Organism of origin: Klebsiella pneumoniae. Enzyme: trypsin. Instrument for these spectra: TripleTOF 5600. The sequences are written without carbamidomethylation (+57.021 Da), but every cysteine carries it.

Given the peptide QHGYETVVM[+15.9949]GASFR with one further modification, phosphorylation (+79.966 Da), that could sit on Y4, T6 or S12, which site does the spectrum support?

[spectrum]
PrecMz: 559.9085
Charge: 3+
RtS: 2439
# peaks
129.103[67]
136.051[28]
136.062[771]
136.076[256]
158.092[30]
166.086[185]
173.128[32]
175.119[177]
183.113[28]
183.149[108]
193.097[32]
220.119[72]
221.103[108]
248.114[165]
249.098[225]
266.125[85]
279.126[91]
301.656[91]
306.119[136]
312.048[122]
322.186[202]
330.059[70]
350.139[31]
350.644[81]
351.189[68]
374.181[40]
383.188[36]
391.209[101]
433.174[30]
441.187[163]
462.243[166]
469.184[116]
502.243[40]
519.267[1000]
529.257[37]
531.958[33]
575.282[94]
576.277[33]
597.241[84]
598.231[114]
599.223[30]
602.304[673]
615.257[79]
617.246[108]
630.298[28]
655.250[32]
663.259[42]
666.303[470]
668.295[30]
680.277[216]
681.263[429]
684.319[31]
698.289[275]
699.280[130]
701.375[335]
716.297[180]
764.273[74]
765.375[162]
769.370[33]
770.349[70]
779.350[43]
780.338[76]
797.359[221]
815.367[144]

Localized to S12: QHGYETVVM[+15.9949]GAS[+79.9663]FR. Fits S12, not T6: y5 at 617.246, b6 at 716.297 and b7 at 815.367. y5 at 617.246, b6 at 716.297 and b7 at 815.367 will fit S12 but will not fit Y4.

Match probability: 0.99
Peak annotations: y1 at 175.119 | y2 at 322.186 | y5 at 617.246 | y6 at 764.273 | b2 at 266.125 | b5 at 615.257 | b6 at 716.297 | b7 at 815.367 | y1-NH3 at 158.092 | y3-H3PO4 at 391.209 | y4-H3PO4 at 462.243 | y5-H3PO4 at 519.267 | y5-H2O at 599.223 | y6-H3PO4 at 666.303 | y7-H3PO4 at 765.375 | y7-H3PO4(2+) at 383.188 | b2-H2O at 248.114 | b2-NH3 at 249.098 | b3-NH3 at 306.119 | b4-NH3 at 469.184 | b5-H2O at 597.241 | b5-NH3 at 598.231 | b6-H2O at 698.289 | b6-NH3 at 699.280 | b6-NH3(2+) at 350.139 | b7-H2O at 797.359 | Imm-Y at 136.076